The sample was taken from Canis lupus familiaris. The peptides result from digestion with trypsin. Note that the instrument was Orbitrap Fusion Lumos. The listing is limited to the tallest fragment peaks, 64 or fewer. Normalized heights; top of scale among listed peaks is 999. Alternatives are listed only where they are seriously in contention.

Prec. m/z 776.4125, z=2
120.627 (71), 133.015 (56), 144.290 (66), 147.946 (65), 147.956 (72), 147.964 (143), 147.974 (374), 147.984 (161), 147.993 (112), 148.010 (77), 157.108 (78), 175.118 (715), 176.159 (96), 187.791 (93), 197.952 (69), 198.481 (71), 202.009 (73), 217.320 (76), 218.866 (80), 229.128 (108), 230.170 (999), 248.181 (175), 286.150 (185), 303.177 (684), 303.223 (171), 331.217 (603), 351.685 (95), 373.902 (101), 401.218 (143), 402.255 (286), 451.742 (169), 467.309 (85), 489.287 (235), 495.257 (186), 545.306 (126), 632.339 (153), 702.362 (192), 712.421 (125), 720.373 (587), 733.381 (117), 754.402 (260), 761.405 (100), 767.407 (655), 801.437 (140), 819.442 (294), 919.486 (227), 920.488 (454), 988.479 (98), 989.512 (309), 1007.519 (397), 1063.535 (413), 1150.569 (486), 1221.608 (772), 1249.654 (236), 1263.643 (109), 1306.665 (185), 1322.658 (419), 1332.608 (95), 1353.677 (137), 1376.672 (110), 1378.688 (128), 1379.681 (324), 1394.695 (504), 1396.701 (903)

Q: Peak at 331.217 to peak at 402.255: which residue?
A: The step is 71.038; alanine (A) has residue mass 71.037 and matches it.

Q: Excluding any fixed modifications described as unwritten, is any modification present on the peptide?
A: Modified: yes (a TMT 6/10/11-plex tag on the N-terminus).

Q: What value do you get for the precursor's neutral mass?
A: Taking the proton mass 1.00728 off the m/z and then multiplying by 2 gives 1550.810 Da.

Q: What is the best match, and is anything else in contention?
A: [+229.1629]-TASGSSVTSLEGAR, probability 99%

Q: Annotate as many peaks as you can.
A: tag ion 230.170, y13 1221.608, y1 175.118, y3 303.177, precursor-H2O 2+ 767.407, b1 331.217, b6 720.373, y12 1150.569, b8 920.488, y11 1063.535, b9 1007.519, b9-H2O 989.512, b7 819.442, b2 402.255, b11 1249.654, b3 489.287, y9 919.486, b6-H2O 702.362, y3-NH3 286.150, b12 1306.665, a1 303.223, y6 632.339, b7-H2O 801.437, y5 545.306, y7 733.381, y2-NH3 229.128, y1-H2O 157.108

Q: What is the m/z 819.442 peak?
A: m/z 819.442: b7, the first 7 residues (TASGSSV), charge 1+.

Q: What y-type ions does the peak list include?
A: y1, y3, y5, y6, y7, y9, y11, y12 and y13.